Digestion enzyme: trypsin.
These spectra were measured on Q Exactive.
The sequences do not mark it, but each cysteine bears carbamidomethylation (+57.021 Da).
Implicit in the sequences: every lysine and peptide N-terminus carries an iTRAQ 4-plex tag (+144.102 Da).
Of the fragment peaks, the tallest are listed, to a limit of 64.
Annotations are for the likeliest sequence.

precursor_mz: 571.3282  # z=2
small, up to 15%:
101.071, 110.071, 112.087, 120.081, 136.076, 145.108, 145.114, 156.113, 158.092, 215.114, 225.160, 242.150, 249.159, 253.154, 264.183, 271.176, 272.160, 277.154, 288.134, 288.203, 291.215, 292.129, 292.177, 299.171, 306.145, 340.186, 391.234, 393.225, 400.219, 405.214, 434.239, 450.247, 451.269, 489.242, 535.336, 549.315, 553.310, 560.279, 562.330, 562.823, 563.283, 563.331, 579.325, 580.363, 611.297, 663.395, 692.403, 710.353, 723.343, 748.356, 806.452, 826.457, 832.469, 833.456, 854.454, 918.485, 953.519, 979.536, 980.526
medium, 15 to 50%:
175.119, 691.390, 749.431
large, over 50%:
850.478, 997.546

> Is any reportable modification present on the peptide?
No.

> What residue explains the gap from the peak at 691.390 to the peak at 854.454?
Taking the difference yields 163.064, in agreement with tyrosine (Y), residue mass 163.063.

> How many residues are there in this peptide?
Number of residues: 8.

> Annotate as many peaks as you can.
y1 +R 175.12, y2 +L 288.20, y3 +Y 451.27, y4 +Q 579.33, y5 +L 692.40, y6 +G 749.43, y7 +T 850.48, b1 +F 292.18, b2 +T 393.23, b3 +G 450.25, b4 +L 563.33, b5 +Q 691.39, b6 +Y 854.45, y1-NH3 158.09, y2-NH3 271.18, y3-NH3 434.24, y7-H2O 832.47, y7-NH3 833.46, a1 264.18, a4 535.34, a5 663.40, a6 826.46, internal LQ 242.15, internal YL-CO 249.16, internal TGL 272.16, internal YL 277.15, internal QY 292.13, internal GLQ 299.17, internal TGLQ 400.22, internal LQY 405.21, Imm-Q 101.07, Imm-R-NH3 112.09, Imm-F 120.08, Imm-Y 136.08, tag ion 145.11

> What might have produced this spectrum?
FTGLQYLR
Certainty: very high, 99%
Also possible: none found

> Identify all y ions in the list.
y1, y2, y3, y4, y5, y6 and y7.

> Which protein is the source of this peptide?
Lumican (Lum, P51885), residues 228 to 235.

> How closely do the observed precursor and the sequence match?
Error in ppm: +0.5 (calculated m/z 571.3279).